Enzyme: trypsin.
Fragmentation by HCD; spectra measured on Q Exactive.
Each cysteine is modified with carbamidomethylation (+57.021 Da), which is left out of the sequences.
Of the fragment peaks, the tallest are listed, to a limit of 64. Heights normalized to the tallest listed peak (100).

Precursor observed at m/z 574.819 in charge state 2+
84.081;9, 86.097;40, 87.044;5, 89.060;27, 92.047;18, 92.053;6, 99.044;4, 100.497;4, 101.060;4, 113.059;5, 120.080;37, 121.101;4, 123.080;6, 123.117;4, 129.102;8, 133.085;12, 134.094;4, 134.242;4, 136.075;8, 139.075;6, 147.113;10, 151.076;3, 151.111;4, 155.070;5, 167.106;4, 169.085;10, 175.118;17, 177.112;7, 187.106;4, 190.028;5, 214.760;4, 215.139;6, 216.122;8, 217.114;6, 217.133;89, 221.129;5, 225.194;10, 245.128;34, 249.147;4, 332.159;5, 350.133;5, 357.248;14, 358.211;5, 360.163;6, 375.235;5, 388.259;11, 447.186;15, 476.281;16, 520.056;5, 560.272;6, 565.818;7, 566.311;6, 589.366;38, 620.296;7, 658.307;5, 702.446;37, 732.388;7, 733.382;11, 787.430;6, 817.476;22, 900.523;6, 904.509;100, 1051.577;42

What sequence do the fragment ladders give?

Precursor: m/z 574.819; charge: 2+; neutral mass: 1147.623 Da.

y ladder, starting at 19.018 for water plus a proton, read from the C-terminus:
y1 175.118: +156.100 = R
y3 375.235: +200.117 = a gap that fits L/I + S, or T + V (order open)
y4 476.281: +101.046 = T
y5 589.366: +113.085 = L/I
y6 702.446: +113.080 = L/I
y7 817.476: +115.030 = D
y8 904.509: +87.033 = S
y9 1051.577: +147.068 = F
End of the y ladder to MH+: 97.05 = P

Beginning at a proton (1.007), read the b ions from the N-terminus:
b2 245.128: +244.121 = a gap that fits F + P, or L/I + M (order open)
b3 332.159: +87.031 = S
b4 447.186: +115.027 = D
b5 560.272: +113.086 = L/I

What the steps support is PFSDLLT{200.117}R; they leave the rest open. L stands for leucine or isoleucine, which have the same mass.

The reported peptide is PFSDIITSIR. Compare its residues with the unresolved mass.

200.117 Da is SI, whose residues add up to 200.116.
Its calculated mass is 1147.624 Da, and the precursor gives 1147.623.

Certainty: 99%
Annotation:
86.097: immonium L/I
120.080: immonium F
175.118: y1
215.139: internal-IT
217.133: a2
245.128: b2
332.159: b3
350.133: internal-FSD
358.211: y3-NH3
375.235: y3
447.186: b4
476.281: y4
560.272: b5
565.818: precursor-H2O²⁺
589.366: y5
702.446: y6
817.476: y7
904.509: y8
1051.577: y9